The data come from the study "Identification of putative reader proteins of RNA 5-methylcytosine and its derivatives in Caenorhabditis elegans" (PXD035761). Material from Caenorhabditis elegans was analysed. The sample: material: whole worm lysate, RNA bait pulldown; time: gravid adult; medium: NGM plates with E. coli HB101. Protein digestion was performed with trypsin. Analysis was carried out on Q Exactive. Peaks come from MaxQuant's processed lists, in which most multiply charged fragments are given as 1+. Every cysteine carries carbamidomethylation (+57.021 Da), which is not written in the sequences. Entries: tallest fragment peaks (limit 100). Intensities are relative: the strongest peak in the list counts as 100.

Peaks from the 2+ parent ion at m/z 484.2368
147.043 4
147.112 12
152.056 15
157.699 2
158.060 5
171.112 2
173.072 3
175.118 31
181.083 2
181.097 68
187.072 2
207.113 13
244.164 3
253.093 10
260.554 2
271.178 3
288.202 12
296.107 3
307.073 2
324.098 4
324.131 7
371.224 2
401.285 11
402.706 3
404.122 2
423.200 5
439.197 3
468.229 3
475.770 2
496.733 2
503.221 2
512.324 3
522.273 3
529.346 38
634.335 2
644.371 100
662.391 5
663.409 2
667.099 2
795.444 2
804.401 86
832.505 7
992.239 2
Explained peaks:
175.118  y1
288.202  y2
401.285  y3
529.346  y4
644.371  y5
804.401  y6
402.706  y6^2+
324.098  b2
271.178  y2-NH3
296.107  a2
404.122  internal CDQ
Best hit: YCDQLLR
Posterior probability: 99%
Competing matches: none
Calculated mass: 966.4593 Da; Error: -0.3 ppm; Matched intensity: 60%; Protein: Cullin-1 (cul-1, Q17389); Observed mass: 966.459 Da; Order not fixed by the main ion series: none